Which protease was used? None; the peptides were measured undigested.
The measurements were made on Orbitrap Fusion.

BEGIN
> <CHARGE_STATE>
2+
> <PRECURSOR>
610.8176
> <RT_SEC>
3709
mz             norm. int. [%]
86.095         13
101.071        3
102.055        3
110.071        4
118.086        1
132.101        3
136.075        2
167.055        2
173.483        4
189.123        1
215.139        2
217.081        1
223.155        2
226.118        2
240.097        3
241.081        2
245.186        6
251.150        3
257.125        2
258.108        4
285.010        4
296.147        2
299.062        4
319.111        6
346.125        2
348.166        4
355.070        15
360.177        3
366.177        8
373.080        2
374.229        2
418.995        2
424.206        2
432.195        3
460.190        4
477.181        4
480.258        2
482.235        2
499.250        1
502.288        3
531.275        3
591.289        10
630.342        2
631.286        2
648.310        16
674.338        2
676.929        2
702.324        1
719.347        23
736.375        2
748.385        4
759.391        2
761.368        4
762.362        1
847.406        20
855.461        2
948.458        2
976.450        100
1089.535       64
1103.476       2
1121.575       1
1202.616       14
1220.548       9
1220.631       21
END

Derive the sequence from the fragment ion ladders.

Precursor: m/z 610.8176; charge: 2+; neutral mass: 1219.621 Da.

We read the y series from the C-terminus, starting from water plus a proton (19.018):
y1 132.101: +113.083 = L/I
y2 245.186: +113.085 = L/I
y3 374.229: +129.043 = E
y4 502.288: +128.059 = Q
y? 630.342: +128.054 = a gap (could be Q, or A + G, in either order)
y? 855.461: +225.119 = a gap (could be P + Q, in either order)
Intact peptide (MH+) less the final y ion: 365.17 = a gap, left open

We read the b series from the N-terminus, starting from a proton (1.007):
b2 251.150: +250.143 = a gap (could be H + L/I, in either order)
b3 366.177: +115.027 = D
b5 591.289: +225.112 = a gap (could be P + Q, in either order)
b6 648.310: +57.021 = G
b7 719.347: +71.037 = A
b8 847.406: +128.059 = Q
b9 976.450: +129.044 = E
b10 1089.535: +113.085 = L/I
Gap between the last b ion and the whole peptide (MH+, less water): 113.08 = L/I

What the steps support is [250.143 Da]D[225.112 Da]GAQELL; they leave the rest open. Any L could be I.

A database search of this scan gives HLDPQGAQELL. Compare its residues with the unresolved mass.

The gap of 250.143 is HL, calculated 250.143.
The gap of 225.112 is PQ, calculated 225.111.
Whole peptide: calculated 1219.620 Da, measured 1219.621.

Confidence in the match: 0.99
Fragment ions: b_9+ (976.450), b_10+ (1089.535), b_7+ (719.347), parent+ (1220.631), b_8+ (847.406), b_6+ (648.310), immonium L/I (86.095), b_5+ (591.289), b_3+ (366.177), y_2+ (245.186), int(QE) (258.108), b_3-H2O+ (348.166), immonium H (110.071), b_2+ (251.150), b_7++ (360.177), y_4+ (502.288), y_1+ (132.101), immonium E (102.055), int(QE-H2O) (240.097), immonium Q (101.071), int(PQ) (226.118), b_8++ (424.206), a_9+ (948.458), int(PQGAQ) (482.235), b_5++ (296.147), y_8+ (855.461), a_2+ (223.155), y_6+ (630.342), b_6-NH3+ (631.286), int(QGA) (257.125), y_3+ (374.229), b_7-NH3+ (702.324)